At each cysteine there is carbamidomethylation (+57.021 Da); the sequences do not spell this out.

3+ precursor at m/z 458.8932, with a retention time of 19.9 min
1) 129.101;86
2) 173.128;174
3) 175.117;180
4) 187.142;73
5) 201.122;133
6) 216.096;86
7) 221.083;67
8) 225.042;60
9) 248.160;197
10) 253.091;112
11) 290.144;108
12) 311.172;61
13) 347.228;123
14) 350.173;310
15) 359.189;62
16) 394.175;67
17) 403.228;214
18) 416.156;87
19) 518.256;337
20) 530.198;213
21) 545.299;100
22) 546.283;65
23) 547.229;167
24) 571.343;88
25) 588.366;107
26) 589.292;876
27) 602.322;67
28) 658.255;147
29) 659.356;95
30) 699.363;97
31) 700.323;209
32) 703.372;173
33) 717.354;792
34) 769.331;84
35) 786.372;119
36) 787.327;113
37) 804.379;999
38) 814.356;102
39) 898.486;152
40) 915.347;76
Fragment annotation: 129.10 (y1-H2O), 248.16 (y2), 253.09 (b2), 347.23 (y3), 416.16 (b3), 530.20 (b5), 571.34 (y5-NH3), 588.37 (y5), 658.26 (b6), 915.35 (b8)
Peptide call: DHYGGQEQLVTK (confident, 99%)
Modified residues: none | Formula: C59H91N17O21 | Bonds covered: 8 of 11 | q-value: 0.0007 | Source protein: RE07815p (Ugt317A1, Q9W228)
Apparently also in the isolation window: LSQADIDR/2 at m/z 459.24, with 175.12 (y1), 201.12 (b2), 290.14 (y2), 403.23 (y3), 518.26 (y4), 589.29 (y5), 717.35 (y6), 804.38 (y7)

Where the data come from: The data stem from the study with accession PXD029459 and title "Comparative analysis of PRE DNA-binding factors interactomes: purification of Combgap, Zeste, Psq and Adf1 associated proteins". Sample species: Drosophila melanogaster. Sample conditions: strain: S2 cells; material: nuclear extract; extract: immunoprecipitation eluate. Digest: trypsin. The experiment used Orbitrap Fusion Lumos as its mass spectrometer.